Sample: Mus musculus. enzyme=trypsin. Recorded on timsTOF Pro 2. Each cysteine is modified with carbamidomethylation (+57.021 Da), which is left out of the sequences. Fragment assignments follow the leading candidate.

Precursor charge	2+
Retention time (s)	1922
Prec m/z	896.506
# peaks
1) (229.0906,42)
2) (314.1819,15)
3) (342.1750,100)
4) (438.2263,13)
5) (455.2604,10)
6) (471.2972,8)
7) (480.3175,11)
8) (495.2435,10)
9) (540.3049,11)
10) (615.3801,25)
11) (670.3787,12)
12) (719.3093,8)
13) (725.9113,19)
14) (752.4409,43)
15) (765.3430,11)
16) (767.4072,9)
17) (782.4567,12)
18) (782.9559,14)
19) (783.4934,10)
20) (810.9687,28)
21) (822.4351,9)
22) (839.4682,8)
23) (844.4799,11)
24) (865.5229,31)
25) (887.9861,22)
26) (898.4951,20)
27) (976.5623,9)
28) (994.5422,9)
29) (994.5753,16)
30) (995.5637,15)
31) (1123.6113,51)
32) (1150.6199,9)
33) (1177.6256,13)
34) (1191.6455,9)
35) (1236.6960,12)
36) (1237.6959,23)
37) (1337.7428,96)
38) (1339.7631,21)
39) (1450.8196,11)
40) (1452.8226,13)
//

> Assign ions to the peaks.
y5 (615.38), y6 +H (752.44), y7 +L (865.52), y8 +E (994.58), y9 +E (1123.61), y10 +L (1236.70), y11 +T (1337.74), y12 +I (1450.82), y12++ (725.91), y13++ +L (782.46), y14++ +G (810.97), y15++ +G (839.47), b3 +NGG (229.09), b4 +L (342.18), b5 +I (455.26), b11 (1177.63), y8-H2O (976.56), b5-NH3 (438.23), a4 (314.18), prec-NH3++ (887.99), y13++ 13C (782.96)

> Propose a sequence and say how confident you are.
NGGLITLEELHQQVLK (very high, 99%)

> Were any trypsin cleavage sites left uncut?
No.

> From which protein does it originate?
Vacuolar-sorting protein SNF8 (Snf8, Q9CZ28), residues 115 to 130.

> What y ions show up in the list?
y5, y6, y7, y8, y9, y10, y11, y12, y13, y14 and y15.

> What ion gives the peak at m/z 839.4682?
mz=839.4682; ion=y15++; description=the last 15 residues (GGLITLEELHQQVLK), charge 2+